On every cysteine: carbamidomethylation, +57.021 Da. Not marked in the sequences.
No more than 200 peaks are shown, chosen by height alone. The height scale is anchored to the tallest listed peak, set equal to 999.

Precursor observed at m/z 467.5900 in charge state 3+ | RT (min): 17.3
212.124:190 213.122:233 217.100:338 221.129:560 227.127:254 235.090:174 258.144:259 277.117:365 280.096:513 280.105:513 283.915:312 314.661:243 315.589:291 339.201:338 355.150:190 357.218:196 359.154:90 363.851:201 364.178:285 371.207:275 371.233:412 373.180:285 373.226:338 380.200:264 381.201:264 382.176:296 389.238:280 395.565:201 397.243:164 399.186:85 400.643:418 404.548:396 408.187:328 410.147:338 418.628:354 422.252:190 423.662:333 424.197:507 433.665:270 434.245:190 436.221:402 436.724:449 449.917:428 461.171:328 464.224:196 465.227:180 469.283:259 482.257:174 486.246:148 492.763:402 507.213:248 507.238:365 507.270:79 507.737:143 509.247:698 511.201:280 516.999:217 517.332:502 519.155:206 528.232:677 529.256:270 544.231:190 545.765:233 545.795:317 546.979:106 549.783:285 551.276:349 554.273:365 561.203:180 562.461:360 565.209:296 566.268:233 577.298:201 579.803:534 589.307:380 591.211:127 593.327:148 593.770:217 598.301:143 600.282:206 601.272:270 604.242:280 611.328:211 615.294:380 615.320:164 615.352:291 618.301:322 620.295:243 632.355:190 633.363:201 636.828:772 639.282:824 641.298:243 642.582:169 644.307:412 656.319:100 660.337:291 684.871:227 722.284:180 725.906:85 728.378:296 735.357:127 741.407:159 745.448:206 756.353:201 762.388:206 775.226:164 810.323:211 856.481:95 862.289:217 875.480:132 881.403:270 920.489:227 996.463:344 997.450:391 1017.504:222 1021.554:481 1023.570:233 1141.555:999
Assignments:
m/z 371.23: y3-H2O
m/z 373.23: y6++
m/z 380.20: b3
m/z 389.24: y3
m/z 517.33: y4
m/z 579.80: y9++
m/z 615.32: y5-NH3
m/z 632.36: y5
m/z 636.83: y10++
m/z 639.28: b5-NH3
m/z 656.32: b5
m/z 745.45: y6
m/z 856.48: y7-H2O
m/z 1021.55: y8
m/z 1141.56: b9
Likeliest peptide: KNHFELDKEIK (near certain, 99%)
Modified residues: none
Formula: C63H101N17O19
Calculated mass: 1399.7460 Da
Mass error: +1.6 ppm
Bonds covered: 8 of 10
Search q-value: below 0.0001
Taxon: Brucella abortus

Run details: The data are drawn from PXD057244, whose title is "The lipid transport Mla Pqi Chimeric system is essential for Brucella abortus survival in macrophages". Taxon: Brucella abortus. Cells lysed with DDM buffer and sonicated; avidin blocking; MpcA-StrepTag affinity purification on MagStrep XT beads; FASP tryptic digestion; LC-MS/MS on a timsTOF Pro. Sample conditions: material: cell lysate; extract: Strep-tag affinity pull-down of MpcA (MagStrep XT beads). The sample was digested using trypsin. Mass spectrometer: timsTOF Pro.